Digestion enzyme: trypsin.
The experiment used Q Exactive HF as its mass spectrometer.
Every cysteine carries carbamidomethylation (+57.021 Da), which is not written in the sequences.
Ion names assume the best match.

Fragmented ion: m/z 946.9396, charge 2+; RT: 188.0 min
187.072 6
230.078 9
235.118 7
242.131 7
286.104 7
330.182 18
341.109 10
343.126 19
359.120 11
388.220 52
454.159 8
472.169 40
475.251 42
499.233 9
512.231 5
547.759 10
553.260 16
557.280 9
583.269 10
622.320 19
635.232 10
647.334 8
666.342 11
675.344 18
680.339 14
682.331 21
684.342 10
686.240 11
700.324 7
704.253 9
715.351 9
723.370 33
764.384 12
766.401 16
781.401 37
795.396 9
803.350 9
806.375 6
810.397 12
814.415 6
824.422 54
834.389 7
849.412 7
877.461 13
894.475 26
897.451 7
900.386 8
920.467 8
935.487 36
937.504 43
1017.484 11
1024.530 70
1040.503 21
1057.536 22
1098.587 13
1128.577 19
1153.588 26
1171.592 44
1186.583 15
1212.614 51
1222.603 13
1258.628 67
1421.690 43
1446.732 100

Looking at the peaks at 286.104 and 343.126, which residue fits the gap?
Observed 57.022, residue mass 57.021, matched to glycine (G).

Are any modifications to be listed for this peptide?
Yes. Modification entry: acetylation on the N-terminus.

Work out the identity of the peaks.
y4 at 388.220 | y5 +S at 475.251 | y6 +F at 622.320 | y7 +T at 723.370 | y8 +T at 824.422 | y9 +L at 937.504 | y10 +S at 1024.530 | y11 +F at 1171.592 | y12 +S at 1258.628 | y13 +Y at 1421.690 | b3 +[Acetyl]-AGD at 286.104 | b4 +G at 343.126 | b5 +E at 472.169 | b6 +Y at 635.232 | y9-NH3 at 920.467 | y11-H2O at 1153.588 | b5-H2O at 454.159 | b7-H2O at 704.253 | GE internal at 187.072 | GDG internal at 230.078 | GDGE internal at 359.120

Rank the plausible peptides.
[Acetyl]-AGDGEYSFSLTTFSPSGK
How sure: strong

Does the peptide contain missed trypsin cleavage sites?
No missed sites.